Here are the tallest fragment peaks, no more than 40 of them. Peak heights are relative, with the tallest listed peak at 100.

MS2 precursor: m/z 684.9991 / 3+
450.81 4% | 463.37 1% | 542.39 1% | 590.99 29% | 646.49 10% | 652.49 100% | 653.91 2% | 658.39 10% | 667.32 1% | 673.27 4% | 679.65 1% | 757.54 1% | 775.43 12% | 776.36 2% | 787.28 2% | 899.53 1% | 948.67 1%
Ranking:
#1 [+229.1629]-AGALMARPNS[+79.9663]PQSSGSGR - strong
Formula: C77[13C]4H139N27[15N]O30PS
Calculated monoisotopic mass: 2051.9775 Da
Precursor error: -1.0 ppm
Share of listed intensity explained: 88%
Protein: Ankyrin repeat domain-containing protein 63 (Ankrd63, A2ARS0)
Protein positions: 284-301
Annotation: 775.43 -> y_8; 673.27 -> b_5; 450.81 -> b_7++; 646.49 -> y_12-H2O++; 590.99 -> b_10-H3PO4++; 652.49 -> precursor-H3PO4+++; 776.36 -> y_8 13C

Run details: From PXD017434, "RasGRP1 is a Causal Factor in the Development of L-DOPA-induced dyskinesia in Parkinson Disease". This one is from Mus musculus. Sample details: material: striatum; treatment: L-DOPA; extract: phosphopeptide enrichment (Fe-NTA). The proteins were cleaved with trypsin. Spectra from Orbitrap Fusion, fragmentation method CID. MS2 resolution: low (0.5 m/z tolerance).